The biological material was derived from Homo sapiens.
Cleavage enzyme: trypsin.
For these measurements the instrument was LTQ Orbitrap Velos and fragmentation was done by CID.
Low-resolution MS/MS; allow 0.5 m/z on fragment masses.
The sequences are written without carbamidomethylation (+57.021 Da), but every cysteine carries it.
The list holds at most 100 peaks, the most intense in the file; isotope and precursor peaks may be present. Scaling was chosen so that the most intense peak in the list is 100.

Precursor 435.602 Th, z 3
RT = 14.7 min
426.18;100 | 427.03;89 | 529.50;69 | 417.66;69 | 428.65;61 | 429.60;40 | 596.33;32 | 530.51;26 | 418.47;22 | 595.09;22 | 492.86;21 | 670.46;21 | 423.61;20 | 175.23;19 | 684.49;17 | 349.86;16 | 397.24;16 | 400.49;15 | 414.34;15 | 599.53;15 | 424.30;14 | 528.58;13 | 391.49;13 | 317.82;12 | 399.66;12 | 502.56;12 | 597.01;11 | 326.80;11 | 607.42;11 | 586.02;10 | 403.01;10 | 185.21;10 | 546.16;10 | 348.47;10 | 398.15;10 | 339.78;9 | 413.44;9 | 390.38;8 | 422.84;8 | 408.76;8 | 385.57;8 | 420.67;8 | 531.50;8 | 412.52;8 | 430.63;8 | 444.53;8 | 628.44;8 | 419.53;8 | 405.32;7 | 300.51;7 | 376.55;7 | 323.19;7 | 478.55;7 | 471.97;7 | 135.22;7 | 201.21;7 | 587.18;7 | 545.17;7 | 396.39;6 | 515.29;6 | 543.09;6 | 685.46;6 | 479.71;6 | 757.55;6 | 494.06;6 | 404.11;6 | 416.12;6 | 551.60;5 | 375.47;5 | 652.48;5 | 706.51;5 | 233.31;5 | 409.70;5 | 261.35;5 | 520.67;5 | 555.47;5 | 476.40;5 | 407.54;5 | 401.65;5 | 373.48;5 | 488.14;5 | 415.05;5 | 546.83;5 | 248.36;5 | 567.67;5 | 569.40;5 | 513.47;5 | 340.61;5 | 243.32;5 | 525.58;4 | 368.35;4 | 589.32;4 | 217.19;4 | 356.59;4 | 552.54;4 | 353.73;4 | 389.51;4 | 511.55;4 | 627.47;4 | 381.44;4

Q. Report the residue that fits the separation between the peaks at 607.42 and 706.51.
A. Observed difference: 99.09. Matching residue: valine (V). Residue mass: 99.07.

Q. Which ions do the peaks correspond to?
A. y9^2 529.50 | y10^2 596.33 | y6^2 349.86 | y3 400.49 | y7^2 414.34 | y5 599.53 | y4 528.58 | b5 607.42 | b6 706.51 | y3 isotope 401.65 | b2 248.36

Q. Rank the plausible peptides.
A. LK[Label:13C(6)]DDEVAQLK[Label:13C(6)]K[Label:13C(6)], almost certain

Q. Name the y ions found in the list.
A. y3, y4, y5, y6, y7, y9 and y10.

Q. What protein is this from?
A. L-lactate dehydrogenase B chain (LDHB, P07195), residues 309 to 319.